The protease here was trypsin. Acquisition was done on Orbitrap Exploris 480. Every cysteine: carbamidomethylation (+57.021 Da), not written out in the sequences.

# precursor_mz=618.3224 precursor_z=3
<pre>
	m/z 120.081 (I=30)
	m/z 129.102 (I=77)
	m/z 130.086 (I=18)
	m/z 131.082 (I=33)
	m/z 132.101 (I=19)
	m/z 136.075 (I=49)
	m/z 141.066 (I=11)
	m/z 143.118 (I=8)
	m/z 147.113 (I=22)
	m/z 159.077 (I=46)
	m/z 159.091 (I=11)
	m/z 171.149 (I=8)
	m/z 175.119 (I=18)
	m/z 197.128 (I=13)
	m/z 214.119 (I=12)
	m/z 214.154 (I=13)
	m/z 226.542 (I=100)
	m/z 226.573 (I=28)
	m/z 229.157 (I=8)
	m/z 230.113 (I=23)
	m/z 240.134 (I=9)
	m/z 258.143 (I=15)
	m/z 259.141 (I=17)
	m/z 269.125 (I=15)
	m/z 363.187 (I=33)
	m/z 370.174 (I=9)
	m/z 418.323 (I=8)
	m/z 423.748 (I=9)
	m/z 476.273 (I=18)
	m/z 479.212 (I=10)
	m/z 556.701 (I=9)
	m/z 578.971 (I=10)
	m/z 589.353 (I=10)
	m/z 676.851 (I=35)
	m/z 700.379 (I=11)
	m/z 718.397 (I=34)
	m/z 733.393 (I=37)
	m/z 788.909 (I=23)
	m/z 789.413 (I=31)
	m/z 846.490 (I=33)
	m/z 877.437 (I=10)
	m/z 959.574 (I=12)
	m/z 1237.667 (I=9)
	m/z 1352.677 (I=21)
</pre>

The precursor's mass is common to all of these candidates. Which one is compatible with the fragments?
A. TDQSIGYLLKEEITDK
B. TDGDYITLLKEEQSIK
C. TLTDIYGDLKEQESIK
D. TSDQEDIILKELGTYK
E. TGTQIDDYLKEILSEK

Answer: E, TGTQIDDYLKEILSEK. Matched b and y ions per candidate: 3 for A, 1 for B, 2 for C, 3 for D and 14 for E.

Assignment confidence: 0.99
Assignments:
129.102,y1-H2O
130.086,y1-NH3
131.082,a2
136.075,imm(Y)
141.066,b2-H2O
147.113,y1
159.077,b2
230.113,internal TQ
258.143,y2-H2O
363.187,y3
370.174,b4-H2O
423.748,y7^2+
476.273,y4
589.353,y5
676.851,y11^2+
700.379,y6-H2O
718.397,y6
733.393,y12^2+
788.909,y13-NH3^2+
789.413,b14^2+
846.490,y7
959.574,y8
1237.667,y10
1352.677,y11